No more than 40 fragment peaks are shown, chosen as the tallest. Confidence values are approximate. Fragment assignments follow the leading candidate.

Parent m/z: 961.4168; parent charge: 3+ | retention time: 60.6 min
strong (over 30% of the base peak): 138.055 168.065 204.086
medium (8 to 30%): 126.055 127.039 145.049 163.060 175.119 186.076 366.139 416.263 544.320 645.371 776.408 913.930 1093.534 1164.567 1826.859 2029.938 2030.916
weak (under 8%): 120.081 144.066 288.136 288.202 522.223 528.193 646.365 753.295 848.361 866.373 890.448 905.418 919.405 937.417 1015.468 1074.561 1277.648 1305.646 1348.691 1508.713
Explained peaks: 175.119 y(1); 288.202 y(2); 416.263 y(3); 544.320 y(4); 645.371 y(5); 776.408 y(6); 890.448 y(7); 1074.561 y(9); 1305.646 y(11); 522.223 b(5); 753.295 b(7); 866.373 b(8); 937.417 b(9); 288.136 b(3)-H2O; 848.361 b(8)-H2O; 919.405 b(9)-H2O; 138.055 oxonium HexNAc fragment; 144.066 oxonium HexNAc fragment; 168.065 oxonium HexNAc-2H2O; 186.076 oxonium HexNAc-H2O; 204.086 oxonium HexNAc; 366.139 oxonium HexHexNAc; 528.193 oxonium Hex2HexNAc; 913.930 Y0++; 1015.468 Y1++; 1826.859 Y0; 2029.938 Y1; 120.081 Imm-F
Peptide call: GTFTDC(+57.02)ALAN(+1054.37)MTQQIR via the M+1 peak
Match probability: 0.90
PTMs: carbamidomethylation on C6 and an N-glycan of composition HexNAc2Hex4 on N10 | Elemental formula: C115H189N25O56S2 | Monoisotopic mass: 2880.2151 Da | Bonds covered: 10 of 15 | From protein: Collagen alpha-2(VI) chain (Col6a2, A6JKC0) | Position in protein: 139-154 | Observed mass: 2881.229 Da (M+1 peak) | Order not shown by the fragments: G1-D5, C6-A7

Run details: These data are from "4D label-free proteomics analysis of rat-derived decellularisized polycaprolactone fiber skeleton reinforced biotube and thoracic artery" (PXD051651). The sample analysed here came from Rattus norvegicus. The sample: material: decellularized polycaprolactone fiber reinforced biotube. The protease here was trypsin. Instrument and fragmentation method: Orbitrap Fusion, HCD.